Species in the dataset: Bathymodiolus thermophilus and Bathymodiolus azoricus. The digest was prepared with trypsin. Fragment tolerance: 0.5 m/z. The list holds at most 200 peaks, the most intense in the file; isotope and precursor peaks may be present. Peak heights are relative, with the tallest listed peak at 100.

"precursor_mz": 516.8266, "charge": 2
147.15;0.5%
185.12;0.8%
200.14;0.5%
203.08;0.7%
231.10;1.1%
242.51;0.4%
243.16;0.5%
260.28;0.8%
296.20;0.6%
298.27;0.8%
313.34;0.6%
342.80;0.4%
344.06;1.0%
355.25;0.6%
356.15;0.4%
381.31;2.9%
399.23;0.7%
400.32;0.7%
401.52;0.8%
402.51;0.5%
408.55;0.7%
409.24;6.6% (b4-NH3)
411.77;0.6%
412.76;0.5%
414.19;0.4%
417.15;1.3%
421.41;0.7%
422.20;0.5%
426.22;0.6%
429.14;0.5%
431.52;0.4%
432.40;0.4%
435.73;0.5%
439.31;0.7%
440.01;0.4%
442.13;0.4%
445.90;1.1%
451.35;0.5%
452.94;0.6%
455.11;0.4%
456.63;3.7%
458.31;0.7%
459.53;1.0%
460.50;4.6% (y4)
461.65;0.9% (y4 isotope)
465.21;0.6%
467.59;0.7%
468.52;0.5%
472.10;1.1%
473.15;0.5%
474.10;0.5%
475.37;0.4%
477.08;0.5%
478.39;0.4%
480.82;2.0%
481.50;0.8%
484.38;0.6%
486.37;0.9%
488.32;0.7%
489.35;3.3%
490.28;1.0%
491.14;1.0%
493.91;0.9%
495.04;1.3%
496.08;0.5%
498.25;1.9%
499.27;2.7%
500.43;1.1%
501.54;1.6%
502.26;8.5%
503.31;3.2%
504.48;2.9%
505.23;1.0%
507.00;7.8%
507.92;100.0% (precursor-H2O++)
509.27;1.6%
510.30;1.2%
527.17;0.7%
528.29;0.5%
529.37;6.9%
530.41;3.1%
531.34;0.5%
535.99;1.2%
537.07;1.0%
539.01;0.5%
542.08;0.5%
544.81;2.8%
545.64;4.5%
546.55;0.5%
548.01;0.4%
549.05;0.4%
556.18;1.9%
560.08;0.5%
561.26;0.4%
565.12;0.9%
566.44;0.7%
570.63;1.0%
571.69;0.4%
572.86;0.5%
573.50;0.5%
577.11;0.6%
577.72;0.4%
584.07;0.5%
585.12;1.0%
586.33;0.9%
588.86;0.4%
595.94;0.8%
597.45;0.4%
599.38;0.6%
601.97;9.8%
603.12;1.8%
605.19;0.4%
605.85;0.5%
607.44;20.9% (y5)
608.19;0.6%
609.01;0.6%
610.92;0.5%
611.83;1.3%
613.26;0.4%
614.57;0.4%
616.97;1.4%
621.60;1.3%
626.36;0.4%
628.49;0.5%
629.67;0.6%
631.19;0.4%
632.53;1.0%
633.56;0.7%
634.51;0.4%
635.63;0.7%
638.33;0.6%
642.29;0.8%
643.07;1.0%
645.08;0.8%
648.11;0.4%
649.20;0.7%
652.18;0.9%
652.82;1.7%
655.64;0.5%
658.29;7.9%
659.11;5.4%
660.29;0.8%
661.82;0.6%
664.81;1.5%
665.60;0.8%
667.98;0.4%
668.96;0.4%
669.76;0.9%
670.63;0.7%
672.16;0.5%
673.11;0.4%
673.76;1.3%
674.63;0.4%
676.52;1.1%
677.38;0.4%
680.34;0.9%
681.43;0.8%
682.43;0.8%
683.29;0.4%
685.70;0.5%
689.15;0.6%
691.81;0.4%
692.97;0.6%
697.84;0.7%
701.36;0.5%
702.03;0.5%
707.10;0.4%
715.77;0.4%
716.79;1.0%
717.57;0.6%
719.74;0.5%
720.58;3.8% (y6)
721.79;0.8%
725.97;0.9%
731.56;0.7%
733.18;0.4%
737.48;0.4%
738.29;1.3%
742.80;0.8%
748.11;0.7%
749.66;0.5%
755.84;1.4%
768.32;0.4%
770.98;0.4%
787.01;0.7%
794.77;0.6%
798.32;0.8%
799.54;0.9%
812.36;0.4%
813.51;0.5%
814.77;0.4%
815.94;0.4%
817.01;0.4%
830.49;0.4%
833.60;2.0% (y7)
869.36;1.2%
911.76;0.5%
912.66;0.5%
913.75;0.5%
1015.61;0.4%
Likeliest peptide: QALIFSILK
Assignment confidence: probable, 90%
Runners-up: none found
Molecular formula: C50H85N11O12; Calculated monoisotopic mass: 1031.6379 Da; Residues whose order the peaks leave open: Q1-A2, S6-K9